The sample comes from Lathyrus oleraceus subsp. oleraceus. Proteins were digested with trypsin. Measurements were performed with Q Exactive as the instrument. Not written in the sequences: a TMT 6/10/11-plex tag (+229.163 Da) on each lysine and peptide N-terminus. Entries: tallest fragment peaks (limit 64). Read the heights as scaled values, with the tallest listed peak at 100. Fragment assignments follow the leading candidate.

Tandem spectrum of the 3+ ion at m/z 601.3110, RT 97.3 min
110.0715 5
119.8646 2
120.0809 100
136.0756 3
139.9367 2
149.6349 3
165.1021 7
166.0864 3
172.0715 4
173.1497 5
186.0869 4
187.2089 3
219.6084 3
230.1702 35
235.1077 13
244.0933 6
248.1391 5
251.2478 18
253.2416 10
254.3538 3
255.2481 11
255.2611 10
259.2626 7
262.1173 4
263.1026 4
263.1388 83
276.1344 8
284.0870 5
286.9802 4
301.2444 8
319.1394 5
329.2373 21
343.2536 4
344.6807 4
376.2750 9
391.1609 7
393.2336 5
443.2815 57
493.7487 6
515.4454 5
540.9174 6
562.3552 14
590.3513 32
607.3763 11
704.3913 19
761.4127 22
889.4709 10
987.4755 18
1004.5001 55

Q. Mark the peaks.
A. 166.09 (y1); 263.14 (y2); 329.24 (b1); 443.28 (b2); 590.35 (b3); 704.39 (b4); 761.41 (b5); 889.47 (b6); 1004.50 (b7); 987.48 (b7-NH3); 301.24 (a1); 562.36 (a3); 172.07 (NG internal); 186.09 (GQ internal); 235.11 (DF-CO internal); 244.09 (QD internal); 248.14 (FQ-CO internal); 262.12 (NF internal); 263.10 (DF internal); 276.13 (FQ internal); 319.14 (FNG internal); 391.16 (QDF internal); 120.08 (imm F); 230.17 (whole tag)

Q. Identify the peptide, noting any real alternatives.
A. VNFNGQDFQFIPF
Probability correct: 99%

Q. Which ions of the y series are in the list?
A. y1 and y2.

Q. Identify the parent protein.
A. Cytochrome P450 71A1 (KIW84_053466, A0A9D4WSV0, Pisum sativum), residues 359 to 371.

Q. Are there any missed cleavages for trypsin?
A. There are none.

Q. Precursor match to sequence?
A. Theoretical m/z = 601.3085, thus error = +4.1 ppm.